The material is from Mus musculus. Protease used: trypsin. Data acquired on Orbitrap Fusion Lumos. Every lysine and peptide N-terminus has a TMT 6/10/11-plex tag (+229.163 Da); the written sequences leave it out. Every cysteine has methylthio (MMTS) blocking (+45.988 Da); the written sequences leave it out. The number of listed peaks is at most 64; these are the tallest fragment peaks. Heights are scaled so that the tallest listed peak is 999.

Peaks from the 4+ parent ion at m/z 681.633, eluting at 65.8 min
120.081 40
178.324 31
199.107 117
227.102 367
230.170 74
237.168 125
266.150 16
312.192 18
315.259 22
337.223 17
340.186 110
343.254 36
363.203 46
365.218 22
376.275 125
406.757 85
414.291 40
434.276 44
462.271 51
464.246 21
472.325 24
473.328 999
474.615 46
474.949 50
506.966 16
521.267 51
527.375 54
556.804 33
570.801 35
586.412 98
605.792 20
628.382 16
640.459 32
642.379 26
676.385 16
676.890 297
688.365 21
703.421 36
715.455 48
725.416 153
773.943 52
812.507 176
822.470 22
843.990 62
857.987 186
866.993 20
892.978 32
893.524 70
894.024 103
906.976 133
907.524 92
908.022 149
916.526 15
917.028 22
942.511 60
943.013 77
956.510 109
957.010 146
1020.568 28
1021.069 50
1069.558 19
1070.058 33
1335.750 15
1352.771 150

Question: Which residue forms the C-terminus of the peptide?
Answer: K (lysine).

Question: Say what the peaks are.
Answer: 376.28 = y1 +K, 473.33 = y2 +P, 237.17 = y2++, 586.41 = y3 +I, 715.46 = y4 +E, 812.51 = y5 +P, 406.76 = y5++, 343.25 = b1 +I, 414.29 = b2 +A, 527.38 = b3 +I, 640.46 = b4 +I, 642.38 = b9++, 906.98 = b14++, 956.51 = b15++ +V, 1069.56 = b17++ +PE, 628.38 = y10-H2O++, 1352.77 = b10-H3PO4, 676.89 = b10-H3PO4++, 725.42 = b11-H3PO4++, 773.94 = b12-H3PO4++, 822.47 = b13-H3PO4++, 857.99 = b14-H3PO4++, 907.52 = b15-H3PO4++, 1020.57 = b17-H3PO4++, 315.26 = a1, 199.11 = int. PE-CO, 227.10 = int. PE, 266.15 = int. PPA, 340.19 = int. PEI, 363.20 = int. PPPA, 365.22 = int. PPAV, 462.27 = int. PPPAV, 230.17 = intact tag, 908.02 = b15-H3PO4++ 13C, 957.01 = b15++ 13C, 1021.07 = b17-H3PO4++ 13C, 1070.06 = b17++ 13C

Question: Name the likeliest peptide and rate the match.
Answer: IAIITQREES[+79.9663]PPPAVPEIPK (very high, 98%)

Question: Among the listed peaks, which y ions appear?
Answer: y1, y2, y3, y4 and y5.

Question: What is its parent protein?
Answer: Titin (Ttn, A2ASS6), residues 10272 to 10291.

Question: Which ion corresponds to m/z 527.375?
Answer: The signal at m/z 527.375 corresponds to b3, namely the first 3 residues (IAI), charge 1+.